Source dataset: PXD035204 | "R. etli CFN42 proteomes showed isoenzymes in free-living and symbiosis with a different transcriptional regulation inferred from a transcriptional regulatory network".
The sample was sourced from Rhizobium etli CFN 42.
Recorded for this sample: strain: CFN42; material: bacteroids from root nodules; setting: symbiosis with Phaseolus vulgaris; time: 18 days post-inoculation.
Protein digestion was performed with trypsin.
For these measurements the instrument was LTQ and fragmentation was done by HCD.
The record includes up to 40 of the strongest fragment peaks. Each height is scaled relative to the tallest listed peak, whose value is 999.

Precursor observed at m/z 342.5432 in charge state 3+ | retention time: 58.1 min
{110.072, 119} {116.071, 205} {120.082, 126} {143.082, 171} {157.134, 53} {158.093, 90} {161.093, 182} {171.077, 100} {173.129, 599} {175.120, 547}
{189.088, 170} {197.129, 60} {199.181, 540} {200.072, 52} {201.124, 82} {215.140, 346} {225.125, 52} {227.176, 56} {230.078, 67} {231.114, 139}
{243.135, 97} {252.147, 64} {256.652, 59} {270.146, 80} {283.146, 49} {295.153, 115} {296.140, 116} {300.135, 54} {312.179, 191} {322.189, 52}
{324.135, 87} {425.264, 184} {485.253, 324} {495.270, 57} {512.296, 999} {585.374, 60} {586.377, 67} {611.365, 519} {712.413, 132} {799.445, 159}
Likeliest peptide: LISTVSLHR (very strong)
Modified residues: none | Chemical formula: C45H80N14O13 | Error: +4.7 ppm | Intensity explained: 68% | Cleavages seen: 7 of 8 | Observed mass: 1024.608 Da | Stretches of unproven order: none
Fragment assignments:
175.12: y1
312.18: y2
425.26: y3
512.30: y4
256.65: y4 2+
611.37: y5
712.41: y6
799.45: y7
227.18: b2
158.09: y1-NH3
295.15: y2-NH3
495.27: y4-NH3
199.18: a2
161.09: int. ST-CO
171.08: int. ST-H2O
173.13: int. IS-CO
189.09: int. ST
201.12: int. IS
110.07: imm(H)